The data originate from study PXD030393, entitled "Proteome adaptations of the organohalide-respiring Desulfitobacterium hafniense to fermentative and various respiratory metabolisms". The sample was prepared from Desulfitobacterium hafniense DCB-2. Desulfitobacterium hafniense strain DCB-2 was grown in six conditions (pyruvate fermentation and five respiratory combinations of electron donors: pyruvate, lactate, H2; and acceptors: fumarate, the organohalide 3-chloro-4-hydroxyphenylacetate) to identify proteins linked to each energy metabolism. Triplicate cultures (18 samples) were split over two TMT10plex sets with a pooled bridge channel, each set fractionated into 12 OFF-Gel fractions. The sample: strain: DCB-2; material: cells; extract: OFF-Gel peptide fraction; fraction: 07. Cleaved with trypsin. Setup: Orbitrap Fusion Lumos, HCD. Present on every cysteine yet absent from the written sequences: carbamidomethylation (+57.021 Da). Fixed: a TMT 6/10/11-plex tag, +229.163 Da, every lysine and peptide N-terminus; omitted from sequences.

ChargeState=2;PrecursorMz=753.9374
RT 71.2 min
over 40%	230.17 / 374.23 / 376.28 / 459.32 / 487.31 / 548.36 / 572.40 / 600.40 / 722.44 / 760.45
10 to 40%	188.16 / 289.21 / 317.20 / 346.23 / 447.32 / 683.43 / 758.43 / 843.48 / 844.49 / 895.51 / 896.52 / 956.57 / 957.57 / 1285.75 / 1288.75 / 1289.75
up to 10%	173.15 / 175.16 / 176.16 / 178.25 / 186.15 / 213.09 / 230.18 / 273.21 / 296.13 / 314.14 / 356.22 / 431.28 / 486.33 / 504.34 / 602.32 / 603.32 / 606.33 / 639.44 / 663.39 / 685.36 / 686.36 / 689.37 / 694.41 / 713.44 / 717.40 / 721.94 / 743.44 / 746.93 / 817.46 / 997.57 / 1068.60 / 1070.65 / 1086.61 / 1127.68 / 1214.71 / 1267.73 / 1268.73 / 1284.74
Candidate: SGIIM(+15.99)PDTAK
Confidence in the match: 99%
Next best: none in contention
Chemical formula: C60[13C]8H117N13[15N]2O20S; Mass error: +4.9 ppm; Bond coverage: 9 of 9; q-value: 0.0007; Species: Desulfitobacterium hafniense; Order not shown by the fragments: none
Assignments: 213.09: int. PD, 230.17: intact tag, 289.21: a1, 296.13: int. PDT-H2O, 314.14: int. PDT, 317.20: b1, 346.23: a2, 356.22: b2-H2O, 374.23: b2, 376.28: y1, 447.32: y2, 459.32: a3, 487.31: b3, 548.36: y3, 572.40: a4, 600.40: b4, 663.39: y4, 683.43: b5-CH4SO, 721.94: p-CH4SO++, 760.45: y5, 843.48: y6-CH4SO, 844.49: b6, 895.51: b7-CH4SO, 956.57: y7-CH4SO